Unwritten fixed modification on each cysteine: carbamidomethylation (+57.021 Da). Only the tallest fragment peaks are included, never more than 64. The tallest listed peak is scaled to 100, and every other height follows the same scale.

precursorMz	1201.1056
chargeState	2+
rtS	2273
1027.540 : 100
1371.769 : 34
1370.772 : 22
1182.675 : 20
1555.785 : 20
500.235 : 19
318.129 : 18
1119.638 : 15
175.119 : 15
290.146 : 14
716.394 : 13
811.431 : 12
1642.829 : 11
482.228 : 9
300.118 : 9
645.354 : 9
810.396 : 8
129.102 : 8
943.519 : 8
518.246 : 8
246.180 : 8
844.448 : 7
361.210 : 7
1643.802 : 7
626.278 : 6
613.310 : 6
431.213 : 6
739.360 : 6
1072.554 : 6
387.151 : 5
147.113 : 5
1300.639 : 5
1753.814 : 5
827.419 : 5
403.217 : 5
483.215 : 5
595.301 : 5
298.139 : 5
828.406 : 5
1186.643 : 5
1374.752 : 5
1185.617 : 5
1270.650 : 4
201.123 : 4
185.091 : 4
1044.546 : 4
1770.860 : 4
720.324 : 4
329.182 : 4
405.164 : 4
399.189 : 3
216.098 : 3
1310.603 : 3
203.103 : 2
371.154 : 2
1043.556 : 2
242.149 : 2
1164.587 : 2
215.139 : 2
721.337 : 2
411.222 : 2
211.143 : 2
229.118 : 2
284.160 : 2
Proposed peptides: {"TTDLSIQSPSADLEVQAGQVDVK": "moderate", "TTDLSIQSPSADLEVQAGQVN(+0.98)VK": "very low"}
Different peptides fit this precursor.
Peak annotations (top candidate): 1555.785 is y15, 500.235 is b5-H2O, 318.129 is b3, 716.394 is y7, 1642.829 is y16, 300.118 is b3-H2O, 645.354 is y6, 129.102 is y1-H2O, 943.519 is y9, 518.246 is b5, 246.180 is y2, 844.448 is y8, 361.210 is y3, 613.310 is b6-H2O, 431.213 is b4, 1072.554 is y10, 147.113 is y1, 827.419 is y8-NH3, 403.217 is a4, 828.406 is b8-H2O, 185.091 is b2-H2O, 1770.860 is y17, 329.182 is internal-SIQ, 203.103 is b2, 371.154 is internal-PSAD

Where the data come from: Material from Homo sapiens was analysed. The sample: run type: fraction series; strain: MHCC97H; material: cells; health: hepatocellular carcinoma; method: Q Exactive, data-dependent LC-MS/MS. The spectra were recorded with HCD fragmentation.